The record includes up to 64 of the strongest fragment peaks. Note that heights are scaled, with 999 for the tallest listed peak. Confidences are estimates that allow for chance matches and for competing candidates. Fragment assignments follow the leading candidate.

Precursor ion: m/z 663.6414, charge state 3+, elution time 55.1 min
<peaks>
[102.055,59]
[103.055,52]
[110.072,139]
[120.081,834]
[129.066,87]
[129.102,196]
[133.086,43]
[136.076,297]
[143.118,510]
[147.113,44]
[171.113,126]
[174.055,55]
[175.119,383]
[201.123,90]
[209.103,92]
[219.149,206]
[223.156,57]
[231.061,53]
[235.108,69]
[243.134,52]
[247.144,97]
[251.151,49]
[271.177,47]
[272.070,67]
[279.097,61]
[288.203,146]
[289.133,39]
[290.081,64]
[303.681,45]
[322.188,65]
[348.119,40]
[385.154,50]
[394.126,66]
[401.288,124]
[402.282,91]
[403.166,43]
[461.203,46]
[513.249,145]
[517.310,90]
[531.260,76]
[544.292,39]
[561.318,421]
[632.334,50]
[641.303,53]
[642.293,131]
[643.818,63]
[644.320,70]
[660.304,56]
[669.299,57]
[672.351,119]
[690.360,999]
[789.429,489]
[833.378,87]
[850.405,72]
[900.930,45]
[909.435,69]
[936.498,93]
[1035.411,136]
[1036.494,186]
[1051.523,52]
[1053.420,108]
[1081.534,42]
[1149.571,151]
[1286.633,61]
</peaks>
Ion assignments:
mz,ion
102.06,a1
120.08,Imm-F
136.08,Imm-Y
175.12,y1
219.15,int. FV-CO
231.06,int. DD
243.13,int. IE
247.14,int. FV
271.18,y2-NH3
272.07,b2-H2O
279.10,int. YD
288.20,y2
289.13,int. C(cam)K
290.08,b2
385.15,int. EC(cam)L-H2O
394.13,int. YDD
401.29,y3
403.17,int. EC(cam)L
513.25,b4-H2O
531.26,b4
544.29,y4-NH3
561.32,y4
642.29,b5-H2O
660.30,b5
672.35,y5-H2O
690.36,y5
789.43,y6
936.50,y7
1035.41,b8-H2O
1051.52,y8
1053.42,b8
Call: EC(cam)KIEYDDFVEC(cam)LLR
Estimated probability: 99%
Cleavages seen: 11 of 14
Protein match: NADH dehydrogenase [ubiquinone] iron-sulfur protein 5 (NDUFS5, O43920)
Species: Homo sapiens
Precursor neutral mass: 1987.902 Da
Stretches of unproven order: E1-C2, K3-I4, Y6-D7

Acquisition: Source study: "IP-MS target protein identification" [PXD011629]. Sample details: material: SDS-PAGE gel band of immunoprecipitate; treatment: immunoprecipitation with monoclonal antibody; extract: antibody pull-down, in-gel digest. Digestion was done with trypsin. Fragmented by HCD.